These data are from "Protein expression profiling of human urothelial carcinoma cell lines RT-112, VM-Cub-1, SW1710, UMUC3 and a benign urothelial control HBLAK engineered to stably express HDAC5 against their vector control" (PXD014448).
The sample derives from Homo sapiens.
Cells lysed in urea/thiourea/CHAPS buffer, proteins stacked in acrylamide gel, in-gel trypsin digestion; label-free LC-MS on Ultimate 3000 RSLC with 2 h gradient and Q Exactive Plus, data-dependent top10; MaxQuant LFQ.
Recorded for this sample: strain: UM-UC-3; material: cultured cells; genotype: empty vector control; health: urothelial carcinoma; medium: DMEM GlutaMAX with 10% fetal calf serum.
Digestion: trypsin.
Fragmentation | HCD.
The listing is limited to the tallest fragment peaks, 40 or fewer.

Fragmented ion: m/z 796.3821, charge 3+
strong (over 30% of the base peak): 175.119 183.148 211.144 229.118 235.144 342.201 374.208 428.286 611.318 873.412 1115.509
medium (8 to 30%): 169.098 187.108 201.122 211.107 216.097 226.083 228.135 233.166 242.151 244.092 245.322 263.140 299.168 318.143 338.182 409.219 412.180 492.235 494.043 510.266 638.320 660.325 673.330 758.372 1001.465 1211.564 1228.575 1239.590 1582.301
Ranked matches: {"SDIANILDWMLNQDFTTAYR": "very high"}
Mods: none
Explained intensity: 30%
Cleavages seen: 9 of 19
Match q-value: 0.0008
Measured neutral mass: 2386.124 Da
Residues the ladder does not order: S1-L11
Peak assignments: y1 = 175.119 | y2 = 338.182 | y3 = 409.219 | y4 = 510.266 | y5 = 611.318 | y6 = 758.372 | y7 = 873.412 | y8 = 1001.465 | y9 = 1115.509 | y8-18(2+) = 492.235 | y10-17 = 1211.564 | internal ILD = 342.201